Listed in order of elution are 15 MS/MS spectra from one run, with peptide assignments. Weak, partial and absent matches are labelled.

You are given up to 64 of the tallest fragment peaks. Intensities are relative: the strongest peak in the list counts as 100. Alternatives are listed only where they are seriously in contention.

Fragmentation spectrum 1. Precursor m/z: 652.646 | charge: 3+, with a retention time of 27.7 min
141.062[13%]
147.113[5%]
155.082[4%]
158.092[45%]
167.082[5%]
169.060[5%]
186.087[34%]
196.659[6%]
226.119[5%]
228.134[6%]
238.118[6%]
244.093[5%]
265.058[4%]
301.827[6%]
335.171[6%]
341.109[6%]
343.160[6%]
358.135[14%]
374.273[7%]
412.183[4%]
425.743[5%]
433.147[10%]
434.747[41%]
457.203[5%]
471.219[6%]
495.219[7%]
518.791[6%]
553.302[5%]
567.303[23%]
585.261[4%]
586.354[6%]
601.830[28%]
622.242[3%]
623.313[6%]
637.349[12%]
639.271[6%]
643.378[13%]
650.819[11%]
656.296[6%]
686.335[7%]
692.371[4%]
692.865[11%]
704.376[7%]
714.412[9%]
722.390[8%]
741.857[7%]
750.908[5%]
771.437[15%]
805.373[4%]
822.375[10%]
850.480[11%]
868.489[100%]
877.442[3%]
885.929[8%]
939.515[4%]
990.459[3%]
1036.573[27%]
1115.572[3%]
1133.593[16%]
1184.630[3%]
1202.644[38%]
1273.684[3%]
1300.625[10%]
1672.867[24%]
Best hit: NAGDVQAPS[+79.9663]PAPGAGPDKVK (prob. 99%)
Peak annotations:
y1: 147.11
PG internal: 155.08
a2: 158.09
b2-17: 169.06
b2: 186.09
APG internal: 226.12
VQ internal: 228.13
AGD internal: 244.09
PS[+79.9663] internal: 265.06
b4-17: 341.11
DVQ internal: 343.16
b4: 358.14
y3: 374.27
y9-18^2+: 425.74
APS[+79.9663]P internal: 433.15
y9^2+: 434.75
b5: 457.20
PGAGPD internal: 495.22
y11^2+: 518.79
y12-98^2+: 553.30
b6: 585.26
y5: 586.35
y13-98^2+: 601.83
y14-98^2+: 637.35
b7-17: 639.27
y6: 643.38
y13^2+: 650.82
b7: 656.30
y14^2+: 686.34
y7: 714.41
y15-17^2+: 741.86
y16-98^2+: 750.91
y8: 771.44
b9-98: 822.38
y9-18: 850.48
y9: 868.49
y18^2+: 885.93
y10: 939.52
b11-98: 990.46
y11: 1036.57
y13-98: 1202.64
y14-98: 1273.68
y13: 1300.63
y18-98: 1672.87

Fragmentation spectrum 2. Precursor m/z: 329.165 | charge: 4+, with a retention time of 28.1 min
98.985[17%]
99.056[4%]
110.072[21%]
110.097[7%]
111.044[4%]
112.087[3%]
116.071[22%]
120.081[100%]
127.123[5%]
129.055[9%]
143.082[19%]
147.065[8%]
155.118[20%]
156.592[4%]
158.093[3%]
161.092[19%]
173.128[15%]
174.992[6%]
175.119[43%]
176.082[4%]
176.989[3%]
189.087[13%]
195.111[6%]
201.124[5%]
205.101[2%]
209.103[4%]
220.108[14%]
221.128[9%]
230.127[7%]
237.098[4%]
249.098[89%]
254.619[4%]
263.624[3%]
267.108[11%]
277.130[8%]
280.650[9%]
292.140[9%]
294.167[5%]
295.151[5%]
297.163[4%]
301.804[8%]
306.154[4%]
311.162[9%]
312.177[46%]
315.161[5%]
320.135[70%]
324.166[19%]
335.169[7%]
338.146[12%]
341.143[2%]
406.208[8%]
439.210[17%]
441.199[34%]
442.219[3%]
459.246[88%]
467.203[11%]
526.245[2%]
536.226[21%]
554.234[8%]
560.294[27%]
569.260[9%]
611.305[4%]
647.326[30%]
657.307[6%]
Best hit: unassigned

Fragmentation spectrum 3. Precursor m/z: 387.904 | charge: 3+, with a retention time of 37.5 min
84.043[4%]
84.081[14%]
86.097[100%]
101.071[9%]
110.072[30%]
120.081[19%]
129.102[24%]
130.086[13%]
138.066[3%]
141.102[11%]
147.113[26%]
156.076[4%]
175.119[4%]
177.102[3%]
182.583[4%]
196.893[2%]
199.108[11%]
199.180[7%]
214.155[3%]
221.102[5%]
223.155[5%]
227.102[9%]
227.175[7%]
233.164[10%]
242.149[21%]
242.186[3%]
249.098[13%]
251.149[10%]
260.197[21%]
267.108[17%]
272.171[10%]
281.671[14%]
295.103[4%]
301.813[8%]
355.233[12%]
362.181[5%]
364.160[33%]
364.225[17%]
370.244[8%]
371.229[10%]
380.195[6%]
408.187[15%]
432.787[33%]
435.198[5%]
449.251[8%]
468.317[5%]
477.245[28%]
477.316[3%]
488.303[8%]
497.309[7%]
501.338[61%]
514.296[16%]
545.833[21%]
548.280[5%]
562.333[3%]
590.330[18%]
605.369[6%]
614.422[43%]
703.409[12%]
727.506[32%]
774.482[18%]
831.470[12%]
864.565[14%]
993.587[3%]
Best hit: APEHLILQIK (prob. 99%)
Peak annotations:
E-18 immonium: 84.04
K-17 immonium: 84.08
L/I immonium: 86.10
Q immonium: 101.07
H immonium: 110.07
y1-18: 129.10
y1-17: 130.09
a2: 141.10
y1: 147.11
PE-28 internal: 199.11
LI-28 internal: 199.18
LQ-28 internal: 214.16
HL-28 internal: 223.16
PE internal: 227.10
LI internal: 227.18
LQ internal: 242.15
y2-18: 242.19
EH-18 internal: 249.10
HL internal: 251.15
y2: 260.20
EH internal: 267.11
ILQ internal: 355.23
EHL-18 internal: 362.18
PEH internal: 364.16
y9^3+: 364.23
y3-18: 370.24
y3-17: 371.23
EHL internal: 380.20
y7^2+: 432.79
b4: 435.20
LILQ internal: 468.32
PEHL internal: 477.25
HLIL internal: 477.32
y8-18^2+: 488.30
y8^2+: 497.31
y4: 501.34
y9^2+: 545.83
b5: 548.28
PEHLI internal: 590.33
y5: 614.42
PEHLIL internal: 703.41
y6: 727.51
y7: 864.57

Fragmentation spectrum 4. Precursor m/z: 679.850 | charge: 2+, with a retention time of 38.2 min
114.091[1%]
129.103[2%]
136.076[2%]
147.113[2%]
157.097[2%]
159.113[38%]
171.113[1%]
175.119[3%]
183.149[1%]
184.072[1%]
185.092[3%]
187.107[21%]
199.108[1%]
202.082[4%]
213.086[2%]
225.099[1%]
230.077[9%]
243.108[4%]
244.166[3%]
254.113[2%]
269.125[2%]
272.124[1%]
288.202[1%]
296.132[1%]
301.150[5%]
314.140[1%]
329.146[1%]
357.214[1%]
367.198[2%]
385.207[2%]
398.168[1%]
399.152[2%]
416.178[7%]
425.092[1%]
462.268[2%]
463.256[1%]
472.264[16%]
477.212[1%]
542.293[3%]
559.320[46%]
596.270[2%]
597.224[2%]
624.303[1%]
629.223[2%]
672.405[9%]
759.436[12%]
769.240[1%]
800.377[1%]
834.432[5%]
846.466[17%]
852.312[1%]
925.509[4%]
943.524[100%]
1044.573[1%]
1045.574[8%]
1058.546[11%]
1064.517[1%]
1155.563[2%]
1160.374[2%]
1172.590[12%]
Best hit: SVNDPSSLPSSLR (prob. 99%)
Peak annotations:
PS-28 internal: 157.10
a2: 159.11
y1: 175.12
PS internal: 185.09
b2: 187.11
ND-28 internal: 202.08
DP internal: 213.09
ND internal: 230.08
PSS-18 internal: 254.11
PSS internal: 272.12
y2: 288.20
b3: 301.15
VND internal: 329.15
PSSL internal: 385.21
b4-18: 398.17
b4-17: 399.15
b4: 416.18
y4: 462.27
y9-18^2+: 463.26
y9^2+: 472.26
y5-17: 542.29
y5: 559.32
y6: 672.41
y7: 759.44
b8: 800.38
y8: 846.47
y9-18: 925.51
y9: 943.52
y10: 1058.55
y11-17: 1155.56
y11: 1172.59

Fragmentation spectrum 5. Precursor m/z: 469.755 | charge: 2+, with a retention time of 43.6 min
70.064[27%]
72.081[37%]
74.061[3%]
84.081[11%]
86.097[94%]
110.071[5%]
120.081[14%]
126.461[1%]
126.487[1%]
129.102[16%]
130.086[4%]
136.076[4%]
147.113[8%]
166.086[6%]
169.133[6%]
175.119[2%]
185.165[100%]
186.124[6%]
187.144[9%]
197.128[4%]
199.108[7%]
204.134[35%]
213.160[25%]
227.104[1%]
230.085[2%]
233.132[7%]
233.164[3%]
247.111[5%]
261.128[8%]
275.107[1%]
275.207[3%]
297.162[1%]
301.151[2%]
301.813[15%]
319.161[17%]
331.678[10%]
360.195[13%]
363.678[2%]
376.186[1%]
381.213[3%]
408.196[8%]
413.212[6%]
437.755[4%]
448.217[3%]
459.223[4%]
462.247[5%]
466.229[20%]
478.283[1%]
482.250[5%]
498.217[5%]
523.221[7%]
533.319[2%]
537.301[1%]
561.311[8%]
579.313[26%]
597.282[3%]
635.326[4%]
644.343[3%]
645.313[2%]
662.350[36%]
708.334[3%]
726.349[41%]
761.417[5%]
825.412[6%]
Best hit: LVM[+15.9949]LFDGK (prob. 99%)
Peak annotations:
V immonium: 72.08
K-17 immonium: 84.08
L/I immonium: 86.10
F immonium: 120.08
y1-18: 129.10
y1-17: 130.09
y1: 147.11
a2: 185.17
y2-18: 186.12
y2: 204.13
b2: 213.16
M[+15.9949]L-28 internal: 233.13
VM[+15.9949] internal: 247.11
M[+15.9949]L internal: 261.13
y3-18: 301.15
y3: 319.16
y6-64^2+: 331.68
b3: 360.20
y6^2+: 363.68
LFD internal: 376.19
y7-64^2+: 381.21
M[+15.9949]LF internal: 408.20
y7^2+: 413.21
precursor-64^2+: 437.76
y4-18: 448.22
y4: 466.23
M[+15.9949]LFD internal: 523.22
y5: 579.31
y6-64: 662.35
y6-18: 708.33
y6: 726.35
y7-64: 761.42
y7: 825.41

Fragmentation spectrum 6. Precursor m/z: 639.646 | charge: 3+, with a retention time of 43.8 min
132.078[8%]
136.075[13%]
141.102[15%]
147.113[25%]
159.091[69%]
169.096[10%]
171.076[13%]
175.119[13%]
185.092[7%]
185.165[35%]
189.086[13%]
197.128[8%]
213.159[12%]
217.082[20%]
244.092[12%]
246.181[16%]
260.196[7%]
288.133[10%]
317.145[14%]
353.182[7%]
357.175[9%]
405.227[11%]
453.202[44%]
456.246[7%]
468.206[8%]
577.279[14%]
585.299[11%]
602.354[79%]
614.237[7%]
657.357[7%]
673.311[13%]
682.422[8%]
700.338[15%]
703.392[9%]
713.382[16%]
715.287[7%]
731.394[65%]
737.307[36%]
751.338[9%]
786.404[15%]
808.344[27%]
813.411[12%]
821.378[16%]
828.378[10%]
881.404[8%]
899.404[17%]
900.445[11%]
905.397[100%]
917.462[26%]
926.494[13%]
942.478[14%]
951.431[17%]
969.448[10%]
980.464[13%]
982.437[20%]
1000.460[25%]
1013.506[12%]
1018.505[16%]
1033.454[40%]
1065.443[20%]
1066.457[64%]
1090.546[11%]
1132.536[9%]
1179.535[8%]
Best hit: TDDN[-17.0265]GKTIATWEGGEIVK (prob. 70%)
Peak annotations:
y1: 147.11
W immonium: 159.09
a2: 189.09
b2: 217.08
EGG internal: 244.09
y2: 246.18
GGEI internal: 357.18
y6: 602.35
b6: 614.24
y7-18: 713.38
b7: 715.29
y7: 731.39
b8: 828.38
b9-18: 881.40
b9: 899.40
y8-17: 900.45
y8: 917.46
b10-18: 982.44
b10: 1000.46
y9: 1018.51

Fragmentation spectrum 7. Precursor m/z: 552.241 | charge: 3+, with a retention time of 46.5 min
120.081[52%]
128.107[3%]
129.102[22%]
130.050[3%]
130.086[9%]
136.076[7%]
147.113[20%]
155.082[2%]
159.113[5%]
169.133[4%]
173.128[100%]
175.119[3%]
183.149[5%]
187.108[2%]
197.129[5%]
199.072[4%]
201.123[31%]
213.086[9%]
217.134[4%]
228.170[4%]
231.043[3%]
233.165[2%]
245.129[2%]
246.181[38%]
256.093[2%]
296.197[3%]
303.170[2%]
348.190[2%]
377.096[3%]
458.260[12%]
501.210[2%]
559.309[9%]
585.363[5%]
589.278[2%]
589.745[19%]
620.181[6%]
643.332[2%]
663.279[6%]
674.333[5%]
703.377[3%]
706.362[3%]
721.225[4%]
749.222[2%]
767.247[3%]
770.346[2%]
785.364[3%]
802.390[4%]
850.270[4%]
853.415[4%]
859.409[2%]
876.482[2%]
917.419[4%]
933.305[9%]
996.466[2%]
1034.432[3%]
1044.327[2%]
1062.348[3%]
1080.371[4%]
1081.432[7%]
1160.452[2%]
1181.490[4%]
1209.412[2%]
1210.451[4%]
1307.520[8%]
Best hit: SLFPC[+305.0682]QDTPDVK (prob. 90%)
Peak annotations:
F immonium: 120.08
y1-18: 129.10
y1-17: 130.09
y1: 147.11
a2: 173.13
b2: 201.12
PD internal: 213.09
FP-28 internal: 217.13
y2-18: 228.17
FP internal: 245.13
y2: 246.18
b3: 348.19
y4: 458.26
y5: 559.31
y6: 674.33
PC[+305.0682]QD internal: 749.22
y7-17: 785.36
y7: 802.39
PC[+305.0682]QDT internal: 850.27
y8: 1210.45
y9: 1307.52

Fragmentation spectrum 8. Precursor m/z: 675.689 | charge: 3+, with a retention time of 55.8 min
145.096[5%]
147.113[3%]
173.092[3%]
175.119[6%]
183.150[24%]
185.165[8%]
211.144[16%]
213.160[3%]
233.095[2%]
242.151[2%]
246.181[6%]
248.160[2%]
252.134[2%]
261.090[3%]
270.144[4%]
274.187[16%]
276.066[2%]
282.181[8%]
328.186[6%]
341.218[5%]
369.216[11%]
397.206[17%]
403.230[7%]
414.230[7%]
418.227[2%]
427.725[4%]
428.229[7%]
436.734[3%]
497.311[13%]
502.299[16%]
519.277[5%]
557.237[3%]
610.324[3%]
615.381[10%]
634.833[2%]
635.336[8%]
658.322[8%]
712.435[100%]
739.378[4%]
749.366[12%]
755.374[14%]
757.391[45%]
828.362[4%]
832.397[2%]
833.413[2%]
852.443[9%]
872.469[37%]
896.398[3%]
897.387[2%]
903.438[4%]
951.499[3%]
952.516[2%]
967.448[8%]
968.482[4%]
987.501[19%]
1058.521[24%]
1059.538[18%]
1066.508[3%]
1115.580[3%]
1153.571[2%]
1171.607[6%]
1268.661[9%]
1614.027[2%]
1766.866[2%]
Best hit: MEKPTAVPLADC[+57.0215]PIVEVR (prob. 99%)
Peak annotations:
TA-28 internal: 145.10
TA internal: 173.09
y1: 175.12
PL-28 internal: 183.15
IV-28 internal: 185.17
PL internal: 211.14
IV internal: 213.16
a2: 233.10
PTA-18 internal: 252.13
b2: 261.09
PTA internal: 270.14
y2: 274.19
DC[+57.0215] internal: 276.07
PLA internal: 282.18
VEV internal: 328.19
PTAV internal: 369.22
PLAD internal: 397.21
y3: 403.23
b8^2+: 427.73
y7-17^2+: 428.23
y7^2+: 436.73
y4: 502.30
PLADC[+57.0215] internal: 557.24
y5: 615.38
y11^2+: 634.83
b6: 658.32
y6: 712.44
b7-18: 739.38
b7: 757.39
y7: 872.47
y8: 987.50
y9: 1058.52
y10: 1171.61
y11: 1268.66

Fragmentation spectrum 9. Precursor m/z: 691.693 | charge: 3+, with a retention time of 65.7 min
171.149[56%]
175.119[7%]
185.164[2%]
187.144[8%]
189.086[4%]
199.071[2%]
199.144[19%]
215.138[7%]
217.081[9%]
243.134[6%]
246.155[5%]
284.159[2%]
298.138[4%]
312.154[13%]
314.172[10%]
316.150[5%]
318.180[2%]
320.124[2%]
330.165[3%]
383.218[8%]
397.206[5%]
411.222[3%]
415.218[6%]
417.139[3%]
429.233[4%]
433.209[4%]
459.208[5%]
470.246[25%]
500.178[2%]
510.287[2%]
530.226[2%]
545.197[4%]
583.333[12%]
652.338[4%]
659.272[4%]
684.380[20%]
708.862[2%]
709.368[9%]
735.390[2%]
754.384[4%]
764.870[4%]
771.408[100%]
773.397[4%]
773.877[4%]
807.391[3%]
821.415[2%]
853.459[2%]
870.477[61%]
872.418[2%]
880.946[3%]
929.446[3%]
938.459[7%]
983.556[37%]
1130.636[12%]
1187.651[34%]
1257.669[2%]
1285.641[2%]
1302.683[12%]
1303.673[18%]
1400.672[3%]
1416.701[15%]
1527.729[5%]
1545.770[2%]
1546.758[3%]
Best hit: VVDTLENN[+0.9840]GFLVSTLSHAR (prob. 98%)
Peak annotations:
a2: 171.15
y1: 175.12
TL-28 internal: 187.14
ST internal: 189.09
DT-18 internal: 199.07
b2: 199.14
TL internal: 215.14
DT internal: 217.08
LE internal: 243.13
y2: 246.16
VDT-18 internal: 298.14
DTL-18 internal: 312.15
b3: 314.17
VDT internal: 316.15
GFL internal: 318.18
N[+0.9840]GF internal: 320.12
DTL internal: 330.17
y3: 383.22
b4-18: 397.21
b4: 415.22
VDTL internal: 429.23
N[+0.9840]GFL internal: 433.21
DTLE internal: 459.21
y4: 470.25
b5-18: 510.29
y5: 583.33
y6: 684.38
y13^2+: 708.86
y7-17: 754.38
y14-17^2+: 764.87
y7: 771.41
y14^2+: 773.40
y15-17^2+: 821.42
y8-17: 853.46
y8: 870.48
y17-17^2+: 929.45
y9: 983.56
y10: 1130.64
y11: 1187.65
b12-17: 1285.64
y13: 1416.70
y14-18: 1527.73
y14: 1545.77

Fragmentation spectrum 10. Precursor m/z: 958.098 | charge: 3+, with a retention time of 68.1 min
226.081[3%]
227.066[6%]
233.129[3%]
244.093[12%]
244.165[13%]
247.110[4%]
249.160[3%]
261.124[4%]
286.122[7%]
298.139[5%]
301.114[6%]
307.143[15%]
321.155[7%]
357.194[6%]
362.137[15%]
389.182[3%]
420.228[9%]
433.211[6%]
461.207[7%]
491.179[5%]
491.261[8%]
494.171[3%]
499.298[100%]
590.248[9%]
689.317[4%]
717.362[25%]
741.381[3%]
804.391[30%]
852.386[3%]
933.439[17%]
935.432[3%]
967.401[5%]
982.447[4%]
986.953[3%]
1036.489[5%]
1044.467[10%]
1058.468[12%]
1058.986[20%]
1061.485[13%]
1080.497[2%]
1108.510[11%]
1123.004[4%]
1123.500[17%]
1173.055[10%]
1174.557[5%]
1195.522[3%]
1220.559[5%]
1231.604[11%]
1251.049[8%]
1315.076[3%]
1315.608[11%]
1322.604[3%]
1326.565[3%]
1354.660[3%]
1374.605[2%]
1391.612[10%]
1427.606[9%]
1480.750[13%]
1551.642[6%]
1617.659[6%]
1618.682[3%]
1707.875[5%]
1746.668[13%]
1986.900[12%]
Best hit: DQGPMVEC[+305.0682]NIGFIETYRDPAGVR (prob. 40%)
Peak annotations:
b2-18: 226.08
b2-17: 227.07
b2: 244.09
GPM internal: 286.12
b3: 301.11
y5: 499.30
y17^2+: 1123.00
y13: 1480.75
y15: 1707.88

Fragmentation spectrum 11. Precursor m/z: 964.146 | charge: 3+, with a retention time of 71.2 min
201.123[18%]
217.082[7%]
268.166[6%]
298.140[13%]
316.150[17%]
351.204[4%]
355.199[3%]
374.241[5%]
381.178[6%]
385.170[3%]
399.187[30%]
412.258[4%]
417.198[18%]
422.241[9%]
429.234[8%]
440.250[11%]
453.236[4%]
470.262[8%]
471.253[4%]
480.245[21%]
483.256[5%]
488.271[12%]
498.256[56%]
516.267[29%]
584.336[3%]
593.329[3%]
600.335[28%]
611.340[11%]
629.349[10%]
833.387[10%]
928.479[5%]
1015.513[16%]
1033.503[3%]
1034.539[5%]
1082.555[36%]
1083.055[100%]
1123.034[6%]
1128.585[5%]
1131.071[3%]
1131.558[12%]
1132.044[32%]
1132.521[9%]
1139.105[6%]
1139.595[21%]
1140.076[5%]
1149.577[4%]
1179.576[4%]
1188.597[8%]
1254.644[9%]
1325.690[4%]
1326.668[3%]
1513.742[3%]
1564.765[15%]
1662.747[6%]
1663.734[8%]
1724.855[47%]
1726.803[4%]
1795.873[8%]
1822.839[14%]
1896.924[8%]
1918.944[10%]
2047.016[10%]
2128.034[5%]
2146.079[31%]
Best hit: SLDTVIPGLTAPNSTAGS[+79.9663]ISGRDPEKQV (prob. 75%); SLDTVIPGLTAPNS[+79.9663]TAGSISGRDPEKQV (prob. 15%); SLDTVIPGLTAPNST[+79.9663]AGSISGRDPEKQV (prob. 5%)
The peaks do not settle the modification site.
Peak annotations, assuming the first:
b2: 201.12
DT internal: 217.08
IPG internal: 268.17
b3-18: 298.14
b3: 316.15
PEK internal: 355.20
y3: 374.24
b4-18: 399.19
b4: 417.20
LDTV internal: 429.23
PGLTA internal: 440.25
PEKQ internal: 483.26
a5: 488.27
b5-18: 498.26
b5: 516.27
y5: 600.34
b6-18: 611.34
b6: 629.35
y8: 928.48
y9: 1015.51
y22-98^2+: 1082.56
y22-17^2+: 1123.03
y10: 1128.59
y22^2+: 1131.56
y23-98^2+: 1139.11
y23-17^2+: 1179.58
y12-98: 1254.64
y13-98: 1325.69
y15-98: 1513.74
y17-98: 1724.86
y18-98: 1795.87
y17: 1822.84
y19-98: 1896.92

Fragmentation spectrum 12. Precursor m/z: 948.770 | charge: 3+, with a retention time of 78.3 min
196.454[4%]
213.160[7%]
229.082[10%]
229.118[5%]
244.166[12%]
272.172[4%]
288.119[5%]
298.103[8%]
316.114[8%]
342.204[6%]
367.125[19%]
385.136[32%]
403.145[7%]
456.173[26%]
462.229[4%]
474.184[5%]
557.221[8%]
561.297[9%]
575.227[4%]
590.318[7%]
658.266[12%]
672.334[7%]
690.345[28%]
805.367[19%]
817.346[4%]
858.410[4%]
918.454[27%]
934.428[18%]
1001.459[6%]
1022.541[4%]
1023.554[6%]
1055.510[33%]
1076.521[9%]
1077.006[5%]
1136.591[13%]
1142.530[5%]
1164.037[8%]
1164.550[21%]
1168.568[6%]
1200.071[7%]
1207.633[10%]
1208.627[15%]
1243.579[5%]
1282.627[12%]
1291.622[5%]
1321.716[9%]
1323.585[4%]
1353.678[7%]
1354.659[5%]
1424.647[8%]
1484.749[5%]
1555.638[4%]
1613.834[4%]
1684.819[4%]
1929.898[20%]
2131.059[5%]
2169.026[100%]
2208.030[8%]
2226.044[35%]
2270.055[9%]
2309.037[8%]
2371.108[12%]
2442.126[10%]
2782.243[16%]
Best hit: ADSSATT[+79.9663]PAAPAEQLANLHLDEVTGER (prob. 35%); ADSS[+79.9663]ATTPAAPAEQLANLHLDEVTGER (prob. 25%); ADS[+79.9663]SATTPAAPAEQLANLHLDEVTGER (prob. 15%); ADSSAT[+79.9663]TPAAPAEQLANLHLDEVTGER (prob. 10%)
The peaks do not settle the modification site.
Peak annotations, assuming the first:
TGE internal: 288.12
y4: 462.23
y5: 561.30
y6-18: 672.33
y6: 690.35
y7: 805.37
y8: 918.45
y9: 1055.51
b22^2+: 1142.53
y11: 1282.63
y12: 1353.68
y20: 2131.06

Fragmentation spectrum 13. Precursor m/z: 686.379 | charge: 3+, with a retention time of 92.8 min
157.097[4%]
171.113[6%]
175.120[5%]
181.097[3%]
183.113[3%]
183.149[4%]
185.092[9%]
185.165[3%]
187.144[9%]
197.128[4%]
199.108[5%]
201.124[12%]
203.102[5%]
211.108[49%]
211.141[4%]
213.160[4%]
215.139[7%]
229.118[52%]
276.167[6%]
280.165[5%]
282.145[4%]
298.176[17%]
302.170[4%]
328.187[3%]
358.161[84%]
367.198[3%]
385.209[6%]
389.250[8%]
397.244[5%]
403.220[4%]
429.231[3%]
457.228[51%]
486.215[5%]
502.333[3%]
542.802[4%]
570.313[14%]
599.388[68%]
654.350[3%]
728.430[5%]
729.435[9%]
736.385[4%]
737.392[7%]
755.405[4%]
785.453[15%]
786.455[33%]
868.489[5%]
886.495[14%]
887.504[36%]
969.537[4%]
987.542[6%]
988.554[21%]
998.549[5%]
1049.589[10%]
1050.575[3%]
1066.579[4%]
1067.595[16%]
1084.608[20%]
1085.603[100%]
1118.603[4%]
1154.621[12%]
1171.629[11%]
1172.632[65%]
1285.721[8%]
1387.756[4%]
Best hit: [+43.0058]-SVEVITTISPTTGEPIITR (prob. 75%)
Peak annotations:
y1: 175.12
y2: 276.17
ISP-18 internal: 280.17
ISP internal: 298.18
TIS internal: 302.17
VEV internal: 328.19
y3: 389.25
TTIS internal: 403.22
y4: 502.33
y10^2+: 542.80
y5: 599.39
b6-18: 654.35
y6: 728.43
b7-18: 755.41
y7: 785.45
b8-18: 868.49
b8: 886.50
y9-18: 969.54
y9: 987.54
y10-18: 1066.58
y10: 1084.61
y11-17: 1154.62
b11: 1171.63

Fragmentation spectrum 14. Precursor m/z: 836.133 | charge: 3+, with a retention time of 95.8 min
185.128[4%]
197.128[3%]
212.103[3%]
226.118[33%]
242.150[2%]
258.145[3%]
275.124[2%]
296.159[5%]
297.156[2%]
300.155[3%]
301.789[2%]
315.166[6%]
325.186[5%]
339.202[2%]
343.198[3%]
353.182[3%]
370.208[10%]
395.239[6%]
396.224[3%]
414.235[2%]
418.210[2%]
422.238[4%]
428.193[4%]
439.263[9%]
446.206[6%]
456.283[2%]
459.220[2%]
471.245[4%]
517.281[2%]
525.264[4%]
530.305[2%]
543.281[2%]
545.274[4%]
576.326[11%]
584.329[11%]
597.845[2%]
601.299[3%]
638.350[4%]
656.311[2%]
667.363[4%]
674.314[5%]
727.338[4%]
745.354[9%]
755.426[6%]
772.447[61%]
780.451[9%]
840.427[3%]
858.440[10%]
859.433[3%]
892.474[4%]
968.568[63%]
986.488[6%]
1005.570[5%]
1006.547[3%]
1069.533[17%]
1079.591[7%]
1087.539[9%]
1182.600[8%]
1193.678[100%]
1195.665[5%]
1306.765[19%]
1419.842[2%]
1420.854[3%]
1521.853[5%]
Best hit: SGLGMVEAIQTILPQPVPVHHLGL (prob. 99%)
Peak annotations:
AI internal: 185.13
PV internal: 197.13
PQ internal: 226.12
IQ internal: 242.15
b3: 258.15
HH internal: 275.12
b4-18: 297.16
VEA internal: 300.16
b4: 315.17
QPV internal: 325.19
LPQ internal: 339.20
IQT internal: 343.20
AIQT internal: 414.24
a5: 418.21
PQPV internal: 422.24
b5-18: 428.19
y4: 439.26
b5: 446.21
IQTI internal: 456.28
PVHH internal: 471.25
a6: 517.28
PVPVH internal: 530.31
b6: 545.27
y5: 576.33
PVHHL internal: 584.33
b7-18: 656.31
PVPVHH internal: 667.36
b7: 674.31
b8-18: 727.34
b8: 745.35
y7: 772.45
b9-18: 840.43
b9: 858.44
y9: 968.57
b10: 986.49
b11-18: 1069.53
y10-17: 1079.59
b11: 1087.54
y11: 1193.68
y12: 1306.77
y13: 1419.84
y13 isotope: 1420.85

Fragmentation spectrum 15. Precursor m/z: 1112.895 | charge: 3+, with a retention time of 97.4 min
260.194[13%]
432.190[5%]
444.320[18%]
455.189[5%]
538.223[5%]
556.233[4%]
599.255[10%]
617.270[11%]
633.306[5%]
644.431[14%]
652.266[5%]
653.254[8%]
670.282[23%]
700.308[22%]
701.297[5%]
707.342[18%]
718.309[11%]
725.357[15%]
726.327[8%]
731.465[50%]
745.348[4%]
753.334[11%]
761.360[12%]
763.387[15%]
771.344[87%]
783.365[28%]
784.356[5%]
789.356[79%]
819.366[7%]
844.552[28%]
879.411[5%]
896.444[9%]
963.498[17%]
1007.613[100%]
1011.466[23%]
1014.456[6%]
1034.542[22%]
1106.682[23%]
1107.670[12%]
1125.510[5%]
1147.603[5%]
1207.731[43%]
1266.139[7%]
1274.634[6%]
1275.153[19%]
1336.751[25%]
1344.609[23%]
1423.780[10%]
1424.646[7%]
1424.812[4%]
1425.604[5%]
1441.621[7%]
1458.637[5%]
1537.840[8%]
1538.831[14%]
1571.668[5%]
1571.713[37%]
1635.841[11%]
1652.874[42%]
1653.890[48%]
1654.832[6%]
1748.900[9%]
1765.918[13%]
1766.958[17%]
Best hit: LGGGM[+15.9949]GGATAPGADNTNLIDNSETVYISSLALLK (prob. 99%)
Peak annotations:
y2: 260.19
b5: 432.19
y4: 444.32
PGADN internal: 455.19
PGADNT internal: 556.23
b8-18: 599.26
b8: 617.27
y6: 644.43
b9-18: 700.31
b9: 718.31
b10-64: 725.36
y7: 731.47
a10: 761.36
b10-18: 771.34
b10: 789.36
y8: 844.55
y9: 1007.61
b13: 1014.46
y10: 1106.68
y11: 1207.73
y24-17^2+: 1266.14
y12: 1336.75
b16: 1344.61
y13: 1423.78
b17-17: 1441.62
b17: 1458.64
y14: 1537.84
b18: 1571.71
y15-17: 1635.84
y15: 1652.87
y15 isotope: 1653.89
y16-17: 1748.90

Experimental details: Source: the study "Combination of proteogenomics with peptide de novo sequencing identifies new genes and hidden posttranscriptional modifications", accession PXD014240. The biological material was derived from Sordaria macrospora. The sample: strain: R19027 (wild type); genotype: wild type; genome: PRJNA391581; material: mycelium; time: 7 days; medium: BMM liquid medium; method: trypsin digestion, pH 8. The digestion used trypsin.